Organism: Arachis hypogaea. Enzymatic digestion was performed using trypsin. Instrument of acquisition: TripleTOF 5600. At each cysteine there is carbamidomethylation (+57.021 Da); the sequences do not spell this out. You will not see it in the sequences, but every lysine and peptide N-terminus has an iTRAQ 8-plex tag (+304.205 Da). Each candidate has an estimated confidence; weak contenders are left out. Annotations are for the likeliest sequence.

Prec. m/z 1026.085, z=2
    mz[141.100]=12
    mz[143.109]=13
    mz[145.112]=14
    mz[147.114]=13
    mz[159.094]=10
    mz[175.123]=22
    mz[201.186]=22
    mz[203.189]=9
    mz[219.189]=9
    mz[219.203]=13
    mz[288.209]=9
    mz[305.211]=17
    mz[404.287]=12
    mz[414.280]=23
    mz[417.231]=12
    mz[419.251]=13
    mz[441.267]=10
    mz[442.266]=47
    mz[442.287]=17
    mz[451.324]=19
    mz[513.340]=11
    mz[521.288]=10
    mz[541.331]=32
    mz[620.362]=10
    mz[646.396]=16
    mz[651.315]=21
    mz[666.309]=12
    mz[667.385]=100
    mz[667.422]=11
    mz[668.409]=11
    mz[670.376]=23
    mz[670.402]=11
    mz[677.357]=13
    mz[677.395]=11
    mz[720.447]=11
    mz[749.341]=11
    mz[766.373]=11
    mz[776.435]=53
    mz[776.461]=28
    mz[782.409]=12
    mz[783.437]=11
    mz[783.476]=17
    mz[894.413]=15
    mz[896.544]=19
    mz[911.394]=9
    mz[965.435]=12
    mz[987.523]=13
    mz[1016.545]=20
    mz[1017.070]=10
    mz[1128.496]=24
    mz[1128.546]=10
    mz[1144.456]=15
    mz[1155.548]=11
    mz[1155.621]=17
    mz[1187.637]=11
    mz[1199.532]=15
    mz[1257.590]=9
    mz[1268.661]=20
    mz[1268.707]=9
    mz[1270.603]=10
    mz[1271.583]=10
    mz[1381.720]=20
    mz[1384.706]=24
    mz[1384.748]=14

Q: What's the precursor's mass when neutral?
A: That works out to 2050.155 Da: (m/z − 1.00728) × 2.

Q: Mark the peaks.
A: 667.39 y5, 442.27 b1, 541.33 b2, 670.38 b3, 414.28 a1, 1381.72 y11, 1268.66 y10, 896.54 b5, 305.21 intact tag, 1384.75 b9, 782.41 y6, 513.34 a2, 1017.07 p-H2O 2+

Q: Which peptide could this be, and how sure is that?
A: HVEIIEMIDHELIR (0.99)

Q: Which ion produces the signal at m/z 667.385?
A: m/z 667.385 is y5: the last 5 residues (HELIR), charge 1+.

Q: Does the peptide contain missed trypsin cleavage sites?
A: No missed sites.

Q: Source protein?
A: Alpha-1,4 glucan phosphorylase (Ahy_A10g047551, A0A445B2U3), residues 475 to 488 (shared; other genes: 1).

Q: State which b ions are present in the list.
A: b1, b2, b3, b5 and b9.